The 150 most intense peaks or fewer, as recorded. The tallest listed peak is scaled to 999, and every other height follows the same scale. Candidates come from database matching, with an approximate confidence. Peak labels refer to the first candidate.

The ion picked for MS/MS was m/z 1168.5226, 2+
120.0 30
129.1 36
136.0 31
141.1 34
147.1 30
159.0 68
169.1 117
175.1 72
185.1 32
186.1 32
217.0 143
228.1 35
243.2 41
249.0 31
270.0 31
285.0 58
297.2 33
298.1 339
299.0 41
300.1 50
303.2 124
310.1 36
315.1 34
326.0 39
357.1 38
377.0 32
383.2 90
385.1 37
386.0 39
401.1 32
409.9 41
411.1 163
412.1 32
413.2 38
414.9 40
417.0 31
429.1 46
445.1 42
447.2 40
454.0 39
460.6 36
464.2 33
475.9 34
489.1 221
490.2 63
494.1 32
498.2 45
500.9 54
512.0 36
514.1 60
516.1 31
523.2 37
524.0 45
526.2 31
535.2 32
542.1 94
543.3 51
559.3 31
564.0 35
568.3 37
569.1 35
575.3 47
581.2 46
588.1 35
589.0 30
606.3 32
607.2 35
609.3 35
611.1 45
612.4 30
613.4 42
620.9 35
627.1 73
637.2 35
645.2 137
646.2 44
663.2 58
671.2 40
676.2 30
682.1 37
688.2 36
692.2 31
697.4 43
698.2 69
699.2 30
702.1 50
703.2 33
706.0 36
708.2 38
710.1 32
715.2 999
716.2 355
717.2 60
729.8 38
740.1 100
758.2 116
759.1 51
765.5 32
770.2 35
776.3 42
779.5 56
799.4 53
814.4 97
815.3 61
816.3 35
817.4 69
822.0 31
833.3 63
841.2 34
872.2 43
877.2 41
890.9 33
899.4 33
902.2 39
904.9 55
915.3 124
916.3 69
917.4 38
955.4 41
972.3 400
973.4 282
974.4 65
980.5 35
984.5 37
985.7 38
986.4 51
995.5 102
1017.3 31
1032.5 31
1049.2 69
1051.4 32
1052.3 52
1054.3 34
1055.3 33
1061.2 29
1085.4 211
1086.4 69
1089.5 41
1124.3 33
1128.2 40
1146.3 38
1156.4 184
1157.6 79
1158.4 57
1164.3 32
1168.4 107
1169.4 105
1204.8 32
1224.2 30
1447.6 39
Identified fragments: 175.1 is y1 +R, 303.2 is y2 +Q, 489.1 is y4 +GE, 715.2 is y6 +PE, 814.4 is y7 +V, 915.3 is y8 +T, 972.3 is y9 +G, 1085.4 is y10 +L, 1156.4 is y11 +A, 1447.6 is y13 +C(cam)M, 217.0 is b2 +SE, 445.1 is b4 +MP, 516.1 is b5 +A, 645.2 is b6 +E, 758.2 is b7 +I, 498.2 is b5-18, 627.1 is b6-18, 740.1 is b7-18, 417.0 is a4, 490.2 is y4 isotope, 646.2 is b6 isotope, 716.2 is y6 isotope, 759.1 is b7 isotope, 815.3 is y7 isotope, 916.3 is y8 isotope, 973.4 is y9 isotope, 1086.4 is y10 isotope
Candidate: SEMPAEIMC(cam)MALGTVPEGEQR (0.99)
PTMs: carbamidomethylation on C9 | Elemental formula: C95H158N26O34S4 | Calculated mass: 2335.0317 Da | Precursor mass error: -0.4 ppm | Cleavages seen: 15 of 20 | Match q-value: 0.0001 | Source protein: Splicing factor 3B subunit 3 (Sf3b3, Q9W0M7) | Location: 581-601 | Protein's organism: Drosophila melanogaster | Observed mass: 2335.031 Da

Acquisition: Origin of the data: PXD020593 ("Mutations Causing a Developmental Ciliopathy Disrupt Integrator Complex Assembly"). The study covers Drosophila melanogaster and Homo sapiens. The sample: strain: S2. Enzymatic digestion was performed using trypsin. Recorded on Orbitrap Fusion. Fragment masses are of low resolution, good to about 0.5 m/z.